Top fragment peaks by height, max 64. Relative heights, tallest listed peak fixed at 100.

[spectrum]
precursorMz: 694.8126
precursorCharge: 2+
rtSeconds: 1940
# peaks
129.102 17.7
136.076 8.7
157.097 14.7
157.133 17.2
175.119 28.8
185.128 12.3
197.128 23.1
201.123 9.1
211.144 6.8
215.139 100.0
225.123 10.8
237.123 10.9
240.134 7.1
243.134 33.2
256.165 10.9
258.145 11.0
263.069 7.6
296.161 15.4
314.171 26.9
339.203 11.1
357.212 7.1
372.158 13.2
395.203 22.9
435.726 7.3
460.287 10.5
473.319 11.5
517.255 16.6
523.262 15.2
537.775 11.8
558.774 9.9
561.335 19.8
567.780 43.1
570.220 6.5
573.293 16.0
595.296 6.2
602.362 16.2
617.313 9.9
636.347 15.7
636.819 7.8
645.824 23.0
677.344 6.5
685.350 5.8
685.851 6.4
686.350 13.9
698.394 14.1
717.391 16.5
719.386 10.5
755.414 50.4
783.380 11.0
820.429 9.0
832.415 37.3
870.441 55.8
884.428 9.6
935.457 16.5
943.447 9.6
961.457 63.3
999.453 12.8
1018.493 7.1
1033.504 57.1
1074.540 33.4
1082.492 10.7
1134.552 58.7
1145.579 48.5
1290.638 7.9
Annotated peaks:
| m/z | ion |
|---|---|
| 175.119 | y1 +R |
| 395.203 | y3 +GY |
| 523.262 | y4 +Q |
| 636.347 | y5 +L |
| 783.380 | y6 +M[Oxidation] |
| 884.428 | y7 +T |
| 999.453 | y8 +D |
| 243.134 | b2 +EI |
| 719.386 | y6-CH4SO |
| 820.429 | y7-CH4SO |
| 935.457 | y8-CH4SO |
| 1082.492 | y9-CH4SO |
| 225.123 | b2-H2O |
| 372.158 | b3-H2O |
| 215.139 | a2 |
| 136.076 | immonium Y |
Interpretation: EIM[Oxidation]DTM[Oxidation]LQGYR (prob. 0.99)
Elemental formula: C57H93N15O21S2
Calculated monoisotopic mass: 1387.6112 Da
Mass error: -0.4 ppm
Share of listed intensity explained: 26%
Backbone bonds with an ion: 8 of 10
Precursor neutral mass: 1387.611 Da

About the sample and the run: Sample details: organism: Metallosphaera javensis and Candidatus Micrarchaeota ARM-1; material: whole cells; treatment: co-culture with symbiont ARM-1. The peptides result from digestion with trypsin. Peptides were fragmented with HCD and the spectra were recorded on Orbitrap Exploris 480.